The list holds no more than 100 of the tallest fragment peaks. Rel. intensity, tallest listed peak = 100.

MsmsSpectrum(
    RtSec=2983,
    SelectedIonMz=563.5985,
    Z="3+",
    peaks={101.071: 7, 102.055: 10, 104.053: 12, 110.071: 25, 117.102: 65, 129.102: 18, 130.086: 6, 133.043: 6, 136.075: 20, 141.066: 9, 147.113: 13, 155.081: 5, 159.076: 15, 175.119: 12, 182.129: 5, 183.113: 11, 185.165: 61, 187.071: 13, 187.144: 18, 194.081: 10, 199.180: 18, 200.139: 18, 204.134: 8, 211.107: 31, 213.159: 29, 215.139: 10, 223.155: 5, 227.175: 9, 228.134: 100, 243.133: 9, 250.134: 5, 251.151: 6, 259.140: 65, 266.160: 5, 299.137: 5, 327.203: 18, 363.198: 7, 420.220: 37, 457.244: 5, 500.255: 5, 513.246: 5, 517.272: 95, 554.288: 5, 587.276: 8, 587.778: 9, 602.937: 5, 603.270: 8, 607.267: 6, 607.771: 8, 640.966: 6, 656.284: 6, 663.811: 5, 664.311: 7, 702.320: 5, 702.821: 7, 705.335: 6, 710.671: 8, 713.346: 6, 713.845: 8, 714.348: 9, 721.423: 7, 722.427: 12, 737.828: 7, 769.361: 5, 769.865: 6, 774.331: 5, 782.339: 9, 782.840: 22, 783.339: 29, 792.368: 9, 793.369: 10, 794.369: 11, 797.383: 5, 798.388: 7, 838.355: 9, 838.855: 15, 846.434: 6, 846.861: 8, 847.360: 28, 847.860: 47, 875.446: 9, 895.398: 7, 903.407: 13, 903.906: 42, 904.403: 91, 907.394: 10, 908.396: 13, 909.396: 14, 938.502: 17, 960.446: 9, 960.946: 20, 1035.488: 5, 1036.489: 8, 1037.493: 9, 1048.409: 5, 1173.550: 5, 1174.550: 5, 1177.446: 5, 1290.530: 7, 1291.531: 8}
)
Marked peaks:
| m/z | ion |
|---|---|
| 147.113 | y1 |
| 204.134 | y2 |
| 737.828 | y13^2 |
| 794.369 | y14^2 |
| 215.139 | b2 |
| 129.102 | y1-18 |
| 130.086 | y1-17 |
| 664.311 | b6-18 |
| 187.144 | a2 |
| 101.071 | Imm-Q |
| 102.055 | Imm-E |
| 104.053 | Imm-M |
| 110.071 | Imm-H |
Assignment: TIDSHQDTEVLMDGK (confidence 90%)
Modifications: none; Formula: C69H113N19O28S; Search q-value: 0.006; Residues the ladder does not order: D3-D13

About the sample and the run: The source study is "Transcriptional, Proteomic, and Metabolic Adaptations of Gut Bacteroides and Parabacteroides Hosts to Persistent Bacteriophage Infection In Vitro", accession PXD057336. Proteins were digested with trypsin. Recorded with HCD fragmentation (instrument: Orbitrap Exploris 480).